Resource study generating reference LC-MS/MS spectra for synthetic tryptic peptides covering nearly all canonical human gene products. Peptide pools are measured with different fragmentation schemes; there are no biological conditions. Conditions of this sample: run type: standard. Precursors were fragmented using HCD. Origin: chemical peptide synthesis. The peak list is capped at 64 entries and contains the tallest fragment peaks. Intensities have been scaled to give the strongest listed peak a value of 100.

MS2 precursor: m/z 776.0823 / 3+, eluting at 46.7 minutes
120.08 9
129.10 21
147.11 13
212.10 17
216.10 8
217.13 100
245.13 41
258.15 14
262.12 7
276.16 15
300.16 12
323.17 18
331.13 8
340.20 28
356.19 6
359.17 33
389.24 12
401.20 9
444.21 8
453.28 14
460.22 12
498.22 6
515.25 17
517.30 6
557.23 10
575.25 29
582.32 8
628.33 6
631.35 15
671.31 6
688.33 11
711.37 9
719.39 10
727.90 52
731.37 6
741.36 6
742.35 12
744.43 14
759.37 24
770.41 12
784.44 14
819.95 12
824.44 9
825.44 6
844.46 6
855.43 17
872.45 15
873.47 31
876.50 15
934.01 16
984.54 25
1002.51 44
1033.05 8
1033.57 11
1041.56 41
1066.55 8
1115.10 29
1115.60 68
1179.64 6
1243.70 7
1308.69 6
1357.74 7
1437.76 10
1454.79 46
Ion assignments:
- y1 +K, 147.11
- y2 +E, 276.16
- y3 +L, 389.24
- y4 +Q, 517.30
- y5 +N, 631.35
- y6 +L, 744.43
- y7 +E, 873.47
- y8 +E, 1002.51
- y9 +L, 1115.60
- y10 +K, 1243.70
- y11 +N, 1357.74
- y12 +P, 1454.79
- y12++, 727.90
- y13++ +L, 784.44
- y14++ +A, 819.95
- y15++ +L, 876.50
- y16++ +D, 934.01
- y17++ +T, 984.54
- y18++ +N, 1041.56
- y19++ +F, 1115.10
- b2 +PF, 245.13
- b3 +N, 359.17
- b4 +T, 460.22
- b5 +D, 575.25
- b6 +L, 688.33
- b7 +A, 759.37
- b8 +L, 872.45
- y1-H2O, 129.10
- y2-H2O, 258.15
- y12-NH3, 1437.76
- y12-NH3++, 719.39
- y18-NH3++, 1033.05
- b5-H2O, 557.23
- b6-NH3, 671.31
- b7-H2O, 741.36
- b7-NH3, 742.35
- b8-NH3, 855.43
- a2, 217.13
- a7, 731.37
- a8, 844.46
- parent-NH3+++, 770.41
- int. PN, 212.10
- int. NT, 216.10
- int. FN, 262.12
- int. DLA, 300.16
- int. NTD, 331.13
- int. PNK, 340.20
- int. LNQ, 356.19
- int. TDLA, 401.20
- int. NTDL, 444.21
- int. LPNK, 453.28
- int. PNKLE, 582.32
- int. PNKLEE, 711.37
- Imm-F, 120.08
Shortlist:
- PFNTDLALPNKLEELNQLEK, probability 0.99
Mods: none
Chemical formula: C104H168N26O34
Calculated monoisotopic mass: 2325.2216 Da
Error: +1.5 ppm
Intensity explained: 92%
Cleavages seen: 19 of 19
Order not shown by the fragments: none